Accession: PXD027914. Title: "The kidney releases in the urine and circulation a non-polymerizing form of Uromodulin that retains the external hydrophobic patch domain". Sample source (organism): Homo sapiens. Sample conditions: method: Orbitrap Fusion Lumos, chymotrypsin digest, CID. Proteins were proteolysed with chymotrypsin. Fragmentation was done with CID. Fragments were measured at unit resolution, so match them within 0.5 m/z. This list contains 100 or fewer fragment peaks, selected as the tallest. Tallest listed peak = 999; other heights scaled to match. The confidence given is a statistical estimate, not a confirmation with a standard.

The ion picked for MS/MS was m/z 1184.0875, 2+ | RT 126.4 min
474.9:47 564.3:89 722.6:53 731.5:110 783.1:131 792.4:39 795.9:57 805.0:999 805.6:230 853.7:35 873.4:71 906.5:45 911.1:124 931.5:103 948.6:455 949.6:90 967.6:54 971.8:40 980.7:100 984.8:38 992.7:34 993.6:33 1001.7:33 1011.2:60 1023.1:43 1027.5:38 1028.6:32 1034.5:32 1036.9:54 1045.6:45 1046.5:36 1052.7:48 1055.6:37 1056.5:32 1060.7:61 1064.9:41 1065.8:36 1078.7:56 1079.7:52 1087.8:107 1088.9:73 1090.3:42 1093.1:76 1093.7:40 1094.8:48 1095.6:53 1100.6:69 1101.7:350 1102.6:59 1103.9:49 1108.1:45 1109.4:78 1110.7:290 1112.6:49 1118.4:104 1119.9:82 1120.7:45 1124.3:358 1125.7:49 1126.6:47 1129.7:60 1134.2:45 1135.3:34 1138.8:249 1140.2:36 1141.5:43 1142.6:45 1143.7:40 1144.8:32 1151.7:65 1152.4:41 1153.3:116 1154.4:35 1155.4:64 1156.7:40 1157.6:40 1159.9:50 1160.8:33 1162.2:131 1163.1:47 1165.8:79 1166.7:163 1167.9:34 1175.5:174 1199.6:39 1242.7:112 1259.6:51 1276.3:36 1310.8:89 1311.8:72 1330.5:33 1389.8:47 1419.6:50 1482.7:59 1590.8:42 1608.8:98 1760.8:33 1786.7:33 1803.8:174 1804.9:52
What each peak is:
| m/z | ion |
|---|---|
| 564.3 | y4+ |
| 792.4 | y6+ +VE |
| 948.6 | y7+ +R |
| 1259.6 | y10+ +PVD |
| 1608.8 | y13+ +TTF |
| 805.0 | y13++ |
| 911.1 | y15++ +PD |
| 1419.6 | b13+ |
| 1803.8 | b16+ +RVE |
| 980.7 | b17++ +R |
| 1101.7 | b19++ +LE |
| 931.5 | y7-NH3+ |
| 1045.6 | y8-H2O+ |
| 1242.7 | y10-NH3+ |
| 1389.8 | y11-NH3+ |
| 1590.8 | y13-H2O+ |
| 1786.7 | b16-NH3+ |
| 949.6 | y7+ 13C |
| 1804.9 | b16+ 13C |
Sequence: C[Carbamidomethyl]SVSLPDTTFPVDRVERLEF, 99%
PTMs: carbamidomethylation on C1
Formula: C104H163N27O34S
Calculated mass: 2366.1576 Da
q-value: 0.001
From protein: Olfactomedin-4 (OLFM4, Q6UX06)
Neutral mass: 2366.160 Da
Specificity: one end was not made by the enzyme
Order not fixed by the main ion series: C1-L5, P6-D7, T8-F10, P11-D13, V15-E16, L18-E19